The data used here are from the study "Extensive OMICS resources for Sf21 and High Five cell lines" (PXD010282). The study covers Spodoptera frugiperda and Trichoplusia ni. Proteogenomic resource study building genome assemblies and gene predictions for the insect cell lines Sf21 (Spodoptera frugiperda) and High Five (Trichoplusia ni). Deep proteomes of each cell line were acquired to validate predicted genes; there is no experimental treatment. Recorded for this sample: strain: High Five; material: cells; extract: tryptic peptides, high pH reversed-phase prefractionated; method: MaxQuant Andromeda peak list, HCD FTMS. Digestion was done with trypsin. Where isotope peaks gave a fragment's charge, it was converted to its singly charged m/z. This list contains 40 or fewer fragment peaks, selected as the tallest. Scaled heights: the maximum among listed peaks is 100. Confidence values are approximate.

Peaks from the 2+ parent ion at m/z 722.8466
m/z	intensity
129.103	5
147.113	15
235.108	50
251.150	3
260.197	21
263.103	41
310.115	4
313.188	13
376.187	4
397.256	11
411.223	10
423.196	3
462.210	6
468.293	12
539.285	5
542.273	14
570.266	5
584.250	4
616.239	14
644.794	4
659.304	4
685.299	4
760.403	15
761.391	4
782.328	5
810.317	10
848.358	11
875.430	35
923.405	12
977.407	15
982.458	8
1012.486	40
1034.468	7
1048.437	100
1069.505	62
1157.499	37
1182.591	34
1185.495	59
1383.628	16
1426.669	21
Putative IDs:
#1 DFLGHDYEAHIK - firm, 99%
Explained intensity: 81%; Measured neutral mass: 1443.679 Da
Annotation:
147.11: y1
260.20: y2
397.26: y3
468.29: y4
760.40: y6
875.43: y7
1012.49: y8
1069.51: y9
1182.59: y10
263.10: b2
376.19: b3
570.27: b5
685.30: b6
848.36: b7
977.41: b8
1048.44: b9
1185.50: b10
129.10: y1-H2O
584.25: b10-H2O²⁺
235.11: a2
542.27: a5
1157.50: a10
251.15: internal-HI
310.12: internal-GHD
423.20: internal-LGHD